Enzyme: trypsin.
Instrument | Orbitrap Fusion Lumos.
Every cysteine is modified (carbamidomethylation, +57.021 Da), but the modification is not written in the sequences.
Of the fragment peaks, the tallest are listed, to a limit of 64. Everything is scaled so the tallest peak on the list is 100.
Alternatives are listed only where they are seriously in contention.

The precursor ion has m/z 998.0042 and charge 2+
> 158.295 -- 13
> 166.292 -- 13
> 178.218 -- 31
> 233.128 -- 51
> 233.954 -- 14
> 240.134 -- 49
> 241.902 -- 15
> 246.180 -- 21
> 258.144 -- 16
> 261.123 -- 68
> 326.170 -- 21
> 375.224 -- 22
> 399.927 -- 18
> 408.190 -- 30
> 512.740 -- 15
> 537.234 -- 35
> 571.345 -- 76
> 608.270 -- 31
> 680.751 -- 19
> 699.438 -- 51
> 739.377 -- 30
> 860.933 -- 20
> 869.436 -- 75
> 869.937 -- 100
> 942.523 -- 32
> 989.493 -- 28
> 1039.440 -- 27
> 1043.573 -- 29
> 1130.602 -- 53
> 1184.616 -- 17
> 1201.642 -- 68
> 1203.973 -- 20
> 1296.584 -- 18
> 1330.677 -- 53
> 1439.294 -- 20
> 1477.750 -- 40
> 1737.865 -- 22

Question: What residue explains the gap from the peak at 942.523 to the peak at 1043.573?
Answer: Delta = 101.050; match: threonine (T) (residue mass 101.048).

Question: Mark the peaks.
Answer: 246.180 y2 +VK, 375.224 y3 +E, 571.345 y5 +PV, 699.438 y6 +K, 942.523 y9 +GAD, 1043.573 y10 +T, 1130.602 y11 +S, 1201.642 y12 +A, 1330.677 y13 +E, 1477.750 y14 +F, 739.377 y14(2+), 1737.865 y16 +PY, 869.436 y16(2+), 258.144 b2 +EK, 1184.616 y12-NH3, 240.134 b2-H2O, 989.493 prec-NH3(2+), 233.128 int PY-CO, 261.123 int PY, 326.170 int PVE, 408.190 int PYF, 537.234 int PYFE, 608.270 int PYFEA, 869.937 y16(2+) iso1

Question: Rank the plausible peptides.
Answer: EKPYFEASTGADKPVEVK
P(correct): 99%

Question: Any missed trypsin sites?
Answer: None were missed.

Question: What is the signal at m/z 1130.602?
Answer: m/z 1130.602 represents y11, namely the last 11 residues (STGADKPVEVK), charge 1+.

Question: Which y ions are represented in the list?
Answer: y2, y3, y5, y6, y9, y10, y11, y12, y13, y14 and y16.

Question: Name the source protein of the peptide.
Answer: LemA family protein (Fjoh_1891, A5FIP6), residues 176 to 193.